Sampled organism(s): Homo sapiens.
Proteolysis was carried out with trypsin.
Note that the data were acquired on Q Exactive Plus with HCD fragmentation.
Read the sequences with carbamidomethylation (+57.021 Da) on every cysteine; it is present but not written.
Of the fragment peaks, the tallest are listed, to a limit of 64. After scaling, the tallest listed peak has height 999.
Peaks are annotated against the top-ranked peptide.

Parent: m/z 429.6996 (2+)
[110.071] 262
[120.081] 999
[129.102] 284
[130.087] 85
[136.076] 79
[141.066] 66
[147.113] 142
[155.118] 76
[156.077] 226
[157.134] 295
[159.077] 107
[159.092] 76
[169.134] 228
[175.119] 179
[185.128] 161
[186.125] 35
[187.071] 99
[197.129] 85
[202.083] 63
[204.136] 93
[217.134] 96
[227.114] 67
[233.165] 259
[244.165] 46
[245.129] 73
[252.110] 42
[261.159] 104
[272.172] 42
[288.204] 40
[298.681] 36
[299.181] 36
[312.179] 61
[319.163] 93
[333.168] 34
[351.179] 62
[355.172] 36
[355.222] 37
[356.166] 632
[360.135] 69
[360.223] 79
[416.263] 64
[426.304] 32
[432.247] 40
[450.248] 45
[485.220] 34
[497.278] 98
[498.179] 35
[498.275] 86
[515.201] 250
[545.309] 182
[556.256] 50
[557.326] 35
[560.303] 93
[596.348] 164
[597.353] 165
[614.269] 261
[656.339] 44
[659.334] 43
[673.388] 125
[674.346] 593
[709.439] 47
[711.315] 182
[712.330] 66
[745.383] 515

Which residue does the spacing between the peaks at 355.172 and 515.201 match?
It works out to 160.029, which fits cysteine (C) with carbamidomethylation (residue mass 160.031).

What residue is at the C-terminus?
Histidine, written H.

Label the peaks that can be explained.
ion	m/z
y1 +H	156.077
y2 +A	227.114
y3 +Q	355.172
y4 +C	515.201
y5 +V	614.269
y6 +P	711.315
y6++	356.166
b2 +FP	245.129
y4-NH3	498.179
a2	217.134
int. CQA	360.135
int. PVCQ	485.220
int. PVCQA	556.256
immonium H	110.071
immonium F	120.081

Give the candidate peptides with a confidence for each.
FPVCQAH (99%)

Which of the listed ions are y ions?
y1, y2, y3, y4, y5 and y6.